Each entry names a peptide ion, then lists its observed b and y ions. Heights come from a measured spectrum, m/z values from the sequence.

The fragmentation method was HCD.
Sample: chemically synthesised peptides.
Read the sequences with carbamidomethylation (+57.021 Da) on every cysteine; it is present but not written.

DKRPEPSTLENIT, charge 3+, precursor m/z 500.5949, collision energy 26
1267.6277; 0.010 (b11)
1153.5848; 0.010 (b10)
911.4581; 0.010 (b8)
690.8595; 0.210 (b12++)
634.3175; 1.000 (b11++)
577.2960; 0.220 (b10++)
512.7747; 0.130 (b9++)
456.2327; 0.040 (b8++)
233.1496; 0.030 (y2)
120.0655; 0.280 (y1)

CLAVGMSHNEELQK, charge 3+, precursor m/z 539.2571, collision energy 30
1228.5085; 0.020 (b11)
1172.5365; 0.150 (y10)
1115.5150; 0.020 (y9)
984.4745; 0.200 (y8)
897.4424; 0.120 (y7)
760.3835; 0.170 (y6)
728.3666; 0.110 (y13++)
671.8246; 1.000 (y12++)
646.3406; 0.070 (y5)
636.3061; 0.420 (y11++)
614.7579; 0.010 (b11++)
586.7719; 0.710 (y10++)
558.2611; 0.060 (y9++)
517.2980; 0.060 (y4)
492.7409; 0.180 (y8++)
449.2249; 0.120 (y7++)
388.2554; 0.080 (y3)
345.1591; 0.420 (b3)
275.1714; 0.080 (y2)
274.1220; 0.430 (b2)
147.1128; 0.290 (y1)

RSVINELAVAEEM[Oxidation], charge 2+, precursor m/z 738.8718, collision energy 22
1311.6903; 0.210 (b12)
1182.6477; 0.330 (b11)
1053.6051; 0.370 (b10)
1021.4507; 0.030 (y9)
982.5680; 0.870 (b9)
907.4077; 0.010 (y8)
883.4996; 0.380 (b8)
812.4625; 0.230 (b7)
778.3651; 0.050 (y7)
699.3784; 0.090 (b6)
665.2811; 0.180 (y6)
656.3488; 0.090 (b12++)
594.2440; 0.320 (y5)
591.8275; 0.140 (b11++)
570.3358; 0.040 (b5)
527.3062; 0.190 (b10++)
495.1755; 1.000 (y4)
491.7876; 0.180 (b9++)
456.2929; 0.100 (b4)
442.2534; 0.100 (b8++)
424.1384; 0.280 (y3)
406.7349; 0.020 (b7++)
343.2088; 0.040 (b3)
295.0958; 0.630 (y2)
166.0532; 0.610 (y1)